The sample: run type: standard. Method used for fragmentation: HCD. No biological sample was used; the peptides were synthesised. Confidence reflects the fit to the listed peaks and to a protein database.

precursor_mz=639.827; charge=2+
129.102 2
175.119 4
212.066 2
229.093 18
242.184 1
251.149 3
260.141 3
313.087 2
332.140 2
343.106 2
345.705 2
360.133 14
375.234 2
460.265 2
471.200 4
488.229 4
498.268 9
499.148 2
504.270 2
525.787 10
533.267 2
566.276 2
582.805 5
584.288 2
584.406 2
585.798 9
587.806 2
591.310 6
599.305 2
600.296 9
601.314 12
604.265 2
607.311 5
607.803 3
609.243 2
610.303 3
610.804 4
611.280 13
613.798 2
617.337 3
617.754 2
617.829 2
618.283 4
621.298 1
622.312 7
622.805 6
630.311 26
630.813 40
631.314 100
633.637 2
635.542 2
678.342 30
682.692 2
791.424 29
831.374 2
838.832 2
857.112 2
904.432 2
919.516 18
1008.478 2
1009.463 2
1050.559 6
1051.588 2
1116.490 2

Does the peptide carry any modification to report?
No, nothing to report.

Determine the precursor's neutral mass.
Mass (neutral) 1277.639 Da, computed as (m/z − 1.00728) × 2.

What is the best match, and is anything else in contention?
NNMKISSETVR
Assignment confidence: near certain, 99%
Competing matches: none found

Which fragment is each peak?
{"175.119": "y1 +R", "375.234": "y3 +TV", "591.310": "y5 +SE", "678.342": "y6 +S", "791.424": "y7 +I", "919.516": "y8 +K", "460.265": "y8^2+", "1050.559": "y9 +M", "525.787": "y9^2+", "582.805": "y10^2+ +N", "229.093": "b2 +NN", "360.133": "b3 +M", "488.229": "b4 +K", "601.314": "b5 +I", "212.066": "b2-NH3", "343.106": "b3-NH3", "471.200": "b4-NH3", "584.288": "b5-NH3", "332.140": "a3", "631.314": "parent-NH3^2+", "242.184": "int(KI)", "260.141": "int(MK)"}

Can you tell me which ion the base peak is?
m/z 631.314 is assigned as parent-NH3^2+, that is, the whole peptide after loss of ammonia.

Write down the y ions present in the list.
y1, y3, y5, y6, y7, y8, y9 and y10.